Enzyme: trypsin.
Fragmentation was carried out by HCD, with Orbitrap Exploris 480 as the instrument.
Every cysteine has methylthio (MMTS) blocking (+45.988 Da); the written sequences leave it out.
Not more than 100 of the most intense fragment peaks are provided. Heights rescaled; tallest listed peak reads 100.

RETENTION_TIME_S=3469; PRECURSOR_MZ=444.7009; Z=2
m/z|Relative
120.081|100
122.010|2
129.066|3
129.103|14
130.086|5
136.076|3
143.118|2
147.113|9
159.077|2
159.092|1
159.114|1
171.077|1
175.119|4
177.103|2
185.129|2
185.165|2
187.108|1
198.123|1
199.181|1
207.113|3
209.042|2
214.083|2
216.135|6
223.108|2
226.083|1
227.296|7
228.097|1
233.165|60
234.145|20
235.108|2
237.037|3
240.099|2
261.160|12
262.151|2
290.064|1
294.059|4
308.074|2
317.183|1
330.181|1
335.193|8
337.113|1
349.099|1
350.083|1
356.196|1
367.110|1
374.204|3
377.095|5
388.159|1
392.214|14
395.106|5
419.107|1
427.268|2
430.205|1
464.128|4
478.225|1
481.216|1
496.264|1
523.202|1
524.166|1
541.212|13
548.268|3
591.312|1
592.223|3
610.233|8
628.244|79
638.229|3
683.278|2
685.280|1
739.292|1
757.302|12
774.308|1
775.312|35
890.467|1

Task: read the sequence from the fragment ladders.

Since the precursor at m/z 444.7009 has charge 2+, its neutral mass is 887.387 Da.

Beginning at water plus a proton (19.018), read the y ions from the C-terminus:
y1 147.113: +128.095 = K
y2 234.145: +87.032 = S
y3 335.193: +101.048 = T
y4 392.214: +57.021 = G
y5 541.212: +148.998 = C(+45.99)
y6 628.244: +87.032 = S
y7 775.312: +147.068 = F
From the final y ion to the full peptide (MH+): 113.08 = L/I

LFSCGTSK is the matched peptide, and its calculated mass is 887.388 Da. These steps cannot tell L from I.

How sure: 99%
Fragment matches: 120.081 imm(F) | 628.244 y6 | 233.165 a2 | 775.312 y7 | 234.145 y2 | 129.103 y1-18 | 392.214 y4 | 541.212 y5 | 261.160 b2 | 757.302 y7-18 | 147.113 y1 | 610.233 y6-18 | 335.193 y3 | 216.135 y2-18 | 395.106 int. SCGT | 130.086 y1-17 | 294.059 int. SCG | 374.204 y4-18 | 237.037 int. SC | 207.113 int. FS-28 | 235.108 int. FS | 308.074 int. CGT | 209.042 int. SC-28 | 159.077 int. GT | 290.064 int. CGT-18 | 523.202 y5-18 | 388.159 y7(2+) | 330.181 b3-18 | 317.183 y3-18